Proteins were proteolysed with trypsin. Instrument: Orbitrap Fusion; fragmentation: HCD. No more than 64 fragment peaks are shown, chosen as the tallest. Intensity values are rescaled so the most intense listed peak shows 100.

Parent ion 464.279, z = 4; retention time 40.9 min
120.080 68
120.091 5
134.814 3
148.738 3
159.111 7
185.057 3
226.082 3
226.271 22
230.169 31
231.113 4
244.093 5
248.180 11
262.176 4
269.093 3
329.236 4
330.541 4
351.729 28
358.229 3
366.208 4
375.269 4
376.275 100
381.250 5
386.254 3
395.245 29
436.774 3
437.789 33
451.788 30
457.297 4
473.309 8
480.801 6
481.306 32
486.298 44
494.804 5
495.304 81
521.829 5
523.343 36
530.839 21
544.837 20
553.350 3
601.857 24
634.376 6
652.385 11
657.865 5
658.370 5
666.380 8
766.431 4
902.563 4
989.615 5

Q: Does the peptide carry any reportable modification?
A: Yes, the peptide bears a TMT 6/10/11-plex tag on the N-terminus, a TMT 6/10/11-plex tag on K1 and a TMT 6/10/11-plex tag on K10.

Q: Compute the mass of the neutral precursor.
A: The calculation (m/z − 1.00728) × 4 returns 1853.087 Da.

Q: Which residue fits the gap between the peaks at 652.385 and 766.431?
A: Delta = 114.046; match: asparagine (N) (residue mass 114.043).

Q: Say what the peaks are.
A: y1 at 376.275; y2 at 523.343; y2++ at 262.176; y3 at 652.385; y4 at 766.431; b2++ at 351.729; b3++ at 395.245; b4 at 902.563; b4++ at 451.788; b5 at 989.615; b5++ at 495.304; b6++ at 544.837; b7++ at 601.857; b8++ at 666.380; y3-H2O at 634.376; b5-H2O++ at 486.298; b8-NH3++ at 657.865; int NE-H2O at 226.082; int NE at 244.093; imm. F at 120.080; whole tag at 230.169; b8-NH3++ isotope at 658.370

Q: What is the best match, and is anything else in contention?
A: [+229.1629]-K[+229.1629]DSLSVNEFK[+229.1629]
Confidence: 0.99
Runners-up: none

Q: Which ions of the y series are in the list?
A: y1, y2, y3 and y4.